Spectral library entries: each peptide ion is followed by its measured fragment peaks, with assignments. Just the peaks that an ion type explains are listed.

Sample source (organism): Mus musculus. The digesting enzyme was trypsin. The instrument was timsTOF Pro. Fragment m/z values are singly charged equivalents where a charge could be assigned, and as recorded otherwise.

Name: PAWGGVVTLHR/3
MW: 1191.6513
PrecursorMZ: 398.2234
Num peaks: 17
295.151 115 y2-NH3
301.127 62 internal WGG
312.176 119 y2
355.174 103 b3
412.198 81 b4
425.260 243 y3
441.221 55 a5
469.219 265 b5
509.282 58 y4-NH3
526.308 999 y4
540.294 241 a6
568.289 110 b6
625.376 327 y5
724.443 35 y6
820.471 34 y8-H2O
821.460 23 y8-NH3
838.486 416 y8
P(correct): 99%